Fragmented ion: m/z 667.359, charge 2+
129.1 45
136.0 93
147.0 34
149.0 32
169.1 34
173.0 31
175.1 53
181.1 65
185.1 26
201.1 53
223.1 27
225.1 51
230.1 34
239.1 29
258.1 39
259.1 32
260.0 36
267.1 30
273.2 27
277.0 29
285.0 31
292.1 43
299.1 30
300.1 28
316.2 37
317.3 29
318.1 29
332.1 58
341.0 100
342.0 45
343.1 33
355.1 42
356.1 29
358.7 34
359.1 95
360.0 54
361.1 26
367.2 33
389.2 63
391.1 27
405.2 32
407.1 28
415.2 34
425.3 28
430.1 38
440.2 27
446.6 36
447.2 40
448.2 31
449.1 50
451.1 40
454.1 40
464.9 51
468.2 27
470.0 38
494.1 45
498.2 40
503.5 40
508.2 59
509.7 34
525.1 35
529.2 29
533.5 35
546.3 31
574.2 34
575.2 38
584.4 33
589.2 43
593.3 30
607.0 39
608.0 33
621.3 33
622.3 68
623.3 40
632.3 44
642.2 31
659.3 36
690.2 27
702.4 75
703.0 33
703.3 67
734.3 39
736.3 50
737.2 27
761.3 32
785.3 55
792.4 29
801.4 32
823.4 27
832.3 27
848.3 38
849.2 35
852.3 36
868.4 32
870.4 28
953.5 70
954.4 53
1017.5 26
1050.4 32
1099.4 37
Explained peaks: 389.2 (y3), 129.1 (y1-H2O), 292.1 (b2), 503.5 (y4), 147.0 (y1), 405.2 (b3), 801.4 (y7)
Leading candidate: YQLQGQLNLEK
Est. probability: 0.90
Elemental formula: C59H96N16O19
Calculated monoisotopic mass: 1332.7038 Da
Explained intensity: 7%
Cleavages seen: 6 of 10
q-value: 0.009
Protein: DUF1400 domain-containing protein (Tery_2117, Q113H2)
Position in protein: 341-351
Organism: Trichodesmium erythraeum
Order not shown by the fragments: Y1-Q2, G5-L7, L9-E10

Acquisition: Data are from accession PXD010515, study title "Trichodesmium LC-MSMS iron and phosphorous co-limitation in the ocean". Sample: Trichodesmium erythraeum IMS101. The sample: strain: IMS101. Proteins were subjected to digestion with trypsin. Mass spectrometer: Orbitrap Fusion. Fragments were measured at unit resolution, so match them within 0.5 m/z.